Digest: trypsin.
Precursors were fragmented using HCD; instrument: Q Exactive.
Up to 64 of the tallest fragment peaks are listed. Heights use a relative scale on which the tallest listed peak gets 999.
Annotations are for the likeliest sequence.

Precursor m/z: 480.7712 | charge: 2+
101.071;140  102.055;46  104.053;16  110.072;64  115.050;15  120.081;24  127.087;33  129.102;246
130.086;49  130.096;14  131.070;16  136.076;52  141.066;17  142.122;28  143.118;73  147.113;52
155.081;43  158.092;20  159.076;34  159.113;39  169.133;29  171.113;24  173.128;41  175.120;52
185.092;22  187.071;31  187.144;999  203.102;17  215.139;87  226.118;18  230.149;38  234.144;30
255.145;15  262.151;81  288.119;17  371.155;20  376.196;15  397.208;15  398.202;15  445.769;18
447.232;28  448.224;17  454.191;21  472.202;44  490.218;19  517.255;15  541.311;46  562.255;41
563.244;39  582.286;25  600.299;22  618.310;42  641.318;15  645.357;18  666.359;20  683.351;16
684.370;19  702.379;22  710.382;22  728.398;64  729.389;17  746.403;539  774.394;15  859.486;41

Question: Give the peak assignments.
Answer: 102.055 immonium E, 129.102 y1-H2O, 130.086 y1-NH3, 147.113 y1, 187.144 a2, 215.139 b2, 472.202 int INDE, 600.299 y5-H2O, 618.310 y5, 728.398 y6-H2O, 746.403 y6, 859.486 y7

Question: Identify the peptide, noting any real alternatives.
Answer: TLKINDEK [90%]

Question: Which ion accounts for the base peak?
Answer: m/z 187.144 is labelled a2, which refers to the first 2 residues (TL), charge 1+, minus CO.

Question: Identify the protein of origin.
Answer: Brefeldin A-inhibited guanine nucleotide-exchange protein 2 (ARFGEF2, Q9Y6D5), residues 1720 to 1727.

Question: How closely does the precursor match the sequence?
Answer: Theoretical m/z = 480.7717, thus error = -1.0 ppm.

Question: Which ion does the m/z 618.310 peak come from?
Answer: m/z 618.310 is y5: the last 5 residues (INDEK), charge 1+.